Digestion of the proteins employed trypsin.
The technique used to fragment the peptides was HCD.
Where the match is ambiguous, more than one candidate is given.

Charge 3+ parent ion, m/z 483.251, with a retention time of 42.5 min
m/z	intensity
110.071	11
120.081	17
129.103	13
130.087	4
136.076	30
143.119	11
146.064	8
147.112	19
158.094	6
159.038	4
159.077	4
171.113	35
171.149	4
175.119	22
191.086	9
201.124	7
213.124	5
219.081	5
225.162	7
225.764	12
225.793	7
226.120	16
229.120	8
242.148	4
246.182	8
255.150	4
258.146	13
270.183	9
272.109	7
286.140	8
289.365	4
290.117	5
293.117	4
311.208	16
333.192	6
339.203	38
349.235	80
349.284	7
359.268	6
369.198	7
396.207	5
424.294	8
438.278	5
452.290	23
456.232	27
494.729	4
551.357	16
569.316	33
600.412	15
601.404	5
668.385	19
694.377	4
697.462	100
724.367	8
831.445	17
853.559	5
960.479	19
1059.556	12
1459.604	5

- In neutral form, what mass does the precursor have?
  1446.731 Da, from (m/z − 1.00728) × 3.

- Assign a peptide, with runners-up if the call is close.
  MSAVVEYVLSGHR [99%]

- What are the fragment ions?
    569.316 y5
  136.076 immonium Y
  456.232 y4
  175.119 y1
  668.385 y6
  960.479 y8
  831.445 y7
  258.146 int SAV
  1059.556 y9
  110.071 immonium H
  191.086 a2
  272.109 b3-H2O
  369.198 y3
  158.094 y1-NH3
  290.117 b3
  219.081 b2
Probably co-isolated: LGVPGAIIVK (2+), giving y1 147.112, b2 171.113, y2 246.182, b3 270.183, y3 359.268, y6 600.412, y7 697.462